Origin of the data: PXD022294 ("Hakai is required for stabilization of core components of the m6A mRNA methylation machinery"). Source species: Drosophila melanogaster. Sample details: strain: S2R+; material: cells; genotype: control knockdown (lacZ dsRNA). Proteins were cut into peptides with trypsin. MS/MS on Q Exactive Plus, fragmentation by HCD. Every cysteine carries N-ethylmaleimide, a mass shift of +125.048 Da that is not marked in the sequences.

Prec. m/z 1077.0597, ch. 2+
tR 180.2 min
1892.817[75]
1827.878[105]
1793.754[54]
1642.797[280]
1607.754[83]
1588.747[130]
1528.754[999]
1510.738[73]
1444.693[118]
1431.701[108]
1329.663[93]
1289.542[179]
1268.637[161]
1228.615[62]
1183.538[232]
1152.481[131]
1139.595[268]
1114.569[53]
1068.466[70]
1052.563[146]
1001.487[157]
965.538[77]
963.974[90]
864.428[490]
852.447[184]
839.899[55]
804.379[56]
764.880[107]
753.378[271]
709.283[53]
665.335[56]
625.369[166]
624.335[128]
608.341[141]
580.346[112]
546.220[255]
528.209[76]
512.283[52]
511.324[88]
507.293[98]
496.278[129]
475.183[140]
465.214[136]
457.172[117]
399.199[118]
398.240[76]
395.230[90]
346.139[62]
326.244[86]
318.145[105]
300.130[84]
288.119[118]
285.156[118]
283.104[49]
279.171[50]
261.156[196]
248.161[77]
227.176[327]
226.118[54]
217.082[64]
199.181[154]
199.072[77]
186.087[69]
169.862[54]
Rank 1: LLVGQNPYESSLVEQTFTK (prob. 0.99)
PTMs: none
Elemental formula: C97H153N23O32
Theoretical neutral mass: 2152.1052 Da
Matched intensity: 56%
Bonds covered: 15 of 18
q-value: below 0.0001
Residues whose order the peaks leave open: G4-Q5, T18-K19
Interpreted peaks:
186.087 int GQ
199.072 int ES-H2O
199.181 a2
217.082 int ES
227.176 b2
248.161 y2
285.156 int VGQ
300.130 int GQN
326.244 b3
395.230 y3
398.240 int LVGQ
399.199 int VGQN
496.278 y4
511.324 b5
608.341 b6-NH3
624.335 y5
625.369 b6
753.378 y6
764.880 y13^2
852.447 y7
963.974 y17^2
965.538 y8
1052.563 y9
1139.595 y10
1268.637 y11
1431.701 y12
1510.738 y13-H2O
1528.754 y13
1642.797 y14
1827.878 y16